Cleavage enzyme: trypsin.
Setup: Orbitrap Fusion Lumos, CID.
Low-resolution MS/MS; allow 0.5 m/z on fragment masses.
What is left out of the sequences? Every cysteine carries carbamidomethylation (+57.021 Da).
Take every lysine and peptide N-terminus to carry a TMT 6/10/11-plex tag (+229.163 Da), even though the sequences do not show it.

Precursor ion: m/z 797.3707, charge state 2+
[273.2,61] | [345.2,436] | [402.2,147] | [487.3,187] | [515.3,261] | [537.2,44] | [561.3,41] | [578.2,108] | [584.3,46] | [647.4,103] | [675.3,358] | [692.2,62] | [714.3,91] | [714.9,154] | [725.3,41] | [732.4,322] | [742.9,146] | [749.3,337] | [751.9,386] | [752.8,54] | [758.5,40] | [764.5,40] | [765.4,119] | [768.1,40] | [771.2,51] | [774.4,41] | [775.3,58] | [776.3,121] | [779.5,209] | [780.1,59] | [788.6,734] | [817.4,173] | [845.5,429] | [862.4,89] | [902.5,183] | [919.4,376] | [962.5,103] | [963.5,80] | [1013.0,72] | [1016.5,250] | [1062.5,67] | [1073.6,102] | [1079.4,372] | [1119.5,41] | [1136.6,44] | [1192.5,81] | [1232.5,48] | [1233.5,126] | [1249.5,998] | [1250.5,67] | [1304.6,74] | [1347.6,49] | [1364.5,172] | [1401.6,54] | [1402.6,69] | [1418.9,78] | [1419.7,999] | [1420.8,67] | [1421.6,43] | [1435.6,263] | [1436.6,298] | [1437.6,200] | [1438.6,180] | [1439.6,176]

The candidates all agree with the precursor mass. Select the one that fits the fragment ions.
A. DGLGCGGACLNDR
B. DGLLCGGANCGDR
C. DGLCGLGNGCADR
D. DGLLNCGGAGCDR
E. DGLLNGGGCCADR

DGLCGLGNGCADR, labeled C. Count the b and y ions that match: 10 for A, 13 for B, 20 for C, 13 for D and 11 for E.

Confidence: firm
Explained peaks: 1419.7 -> b12; 1249.5 -> y12; 788.6 -> p-H2O++; 345.2 -> b1; 845.5 -> b6; 919.4 -> y9; 1079.4 -> y10; 675.3 -> b4; 749.3 -> y7; 732.4 -> b5; 515.3 -> b3; 1016.5 -> b8; 487.3 -> a3; 902.5 -> b7; 402.2 -> b2; 1233.5 -> b10; 578.2 -> y5; 647.4 -> a4; 1073.6 -> b9; 714.3 -> b5-H2O; 862.4 -> y8; 1192.5 -> y11; 1304.6 -> b11; 1402.6 -> b12-NH3; 1062.5 -> y10-NH3; 1420.8 -> b12 isotope; 1250.5 -> y12 isotope; 692.2 -> y6; 273.2 -> y2-NH3; 1401.6 -> b12-H2O; 1232.5 -> y12-NH3; 561.3 -> y5-NH3